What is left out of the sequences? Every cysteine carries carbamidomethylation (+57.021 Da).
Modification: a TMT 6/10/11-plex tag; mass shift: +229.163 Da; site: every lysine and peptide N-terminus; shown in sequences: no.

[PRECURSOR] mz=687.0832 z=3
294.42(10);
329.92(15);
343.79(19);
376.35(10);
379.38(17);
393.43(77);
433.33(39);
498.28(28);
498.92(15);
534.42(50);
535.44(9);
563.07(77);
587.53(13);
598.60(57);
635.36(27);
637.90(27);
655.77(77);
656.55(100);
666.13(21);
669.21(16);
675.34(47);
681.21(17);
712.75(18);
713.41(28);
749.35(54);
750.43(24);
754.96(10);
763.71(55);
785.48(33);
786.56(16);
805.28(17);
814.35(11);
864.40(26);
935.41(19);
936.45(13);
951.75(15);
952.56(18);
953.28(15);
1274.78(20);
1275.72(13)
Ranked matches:
* KVVPLEADGGTTGK	99%
Elemental formula: C83[13C]12H162N19[15N]3O27 | Theoretical neutral mass: 2058.2293 Da | Bonds covered: 11 of 13 | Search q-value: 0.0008 | Stretches of unproven order: P4-L5
Fragment matches: y1 (376.35), y2 (433.33), y3 (534.42), y4 (635.36), y6 (749.35), y7 (864.40), y8 (935.41), y11 (1274.78), y11^2 (637.90), b1 (587.53), b1^2 (294.42), b2^2 (343.79), b3 (785.48), b3^2 (393.43), b5^2 (498.28), b6^2 (563.07), b7^2 (598.60), b8^2 (655.77), b10^2 (713.41), b11^2 (763.71), b12^2 (814.35), b9-18^2 or y5-17 (675.34), precursor-18^3 (681.21), y3 isotope (535.44), y6 isotope (750.43), b3 isotope (786.56), y8 isotope (936.45), y11 isotope (1275.72)

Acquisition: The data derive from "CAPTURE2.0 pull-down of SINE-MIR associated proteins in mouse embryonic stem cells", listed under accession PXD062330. The sample comes from Mus musculus. Recorded for this sample: strain: embryonic stem cells; material: cells; extract: CAPTURE2.0 biotin pull-down (biotinylated dCas9 with MIR-targeting sgRNAs). Peptides were produced with trypsin as the protease. The instrument was Orbitrap Eclipse, and the fragmentation method was CID. Fragment m/z values are accurate only to about 0.5.